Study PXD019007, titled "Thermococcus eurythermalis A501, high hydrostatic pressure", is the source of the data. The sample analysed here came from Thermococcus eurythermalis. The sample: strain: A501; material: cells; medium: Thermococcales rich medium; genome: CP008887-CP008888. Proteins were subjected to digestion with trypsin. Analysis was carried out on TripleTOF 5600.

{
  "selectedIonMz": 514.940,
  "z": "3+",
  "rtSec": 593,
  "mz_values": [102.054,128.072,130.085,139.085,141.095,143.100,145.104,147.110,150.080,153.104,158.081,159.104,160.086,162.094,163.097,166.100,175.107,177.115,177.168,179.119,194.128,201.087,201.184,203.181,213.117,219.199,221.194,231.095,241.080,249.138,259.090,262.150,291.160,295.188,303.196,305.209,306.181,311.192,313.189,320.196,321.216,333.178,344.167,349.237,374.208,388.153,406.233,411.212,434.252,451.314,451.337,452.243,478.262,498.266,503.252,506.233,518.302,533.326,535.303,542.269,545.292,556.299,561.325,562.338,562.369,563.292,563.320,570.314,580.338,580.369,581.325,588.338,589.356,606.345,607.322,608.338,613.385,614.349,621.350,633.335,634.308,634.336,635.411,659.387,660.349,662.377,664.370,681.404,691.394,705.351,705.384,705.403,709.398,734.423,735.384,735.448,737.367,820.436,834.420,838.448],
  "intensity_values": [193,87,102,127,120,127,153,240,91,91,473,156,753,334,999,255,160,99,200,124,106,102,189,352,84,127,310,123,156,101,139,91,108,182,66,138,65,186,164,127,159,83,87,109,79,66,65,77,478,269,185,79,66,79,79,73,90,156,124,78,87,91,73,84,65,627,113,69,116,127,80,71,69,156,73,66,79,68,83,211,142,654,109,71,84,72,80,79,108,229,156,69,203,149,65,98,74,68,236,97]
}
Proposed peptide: [iTRAQ8plex]-EEAAEEEK[iTRAQ8plex]
P(correct): 99%
Modifications: an iTRAQ 8-plex tag on the N-terminus and an iTRAQ 8-plex tag on K8; Formula: C51[13C]14H107N15[15N]2O25; Calculated mass: 1541.8034 Da; Backbone bonds with an ion: 7 of 7; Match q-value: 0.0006; Taxon: Thermococcus eurythermalis; Neutral mass: 1541.798 Da
What each peak is: b(3) = 634.336; b(2) = 563.292; b(1) = 434.252; y(1) = 451.314; b(5) = 834.420; y(3) = 709.398; imm E = 102.054; a(3) = 606.345; b(4) = 705.384; y(2) = 580.369; a(2) = 535.303; y(3)-H2O = 691.394; y(4) = 838.448; b(2)-H2O = 545.292; y(4)-NH3(2+) = 411.212; y(4)-H2O = 820.436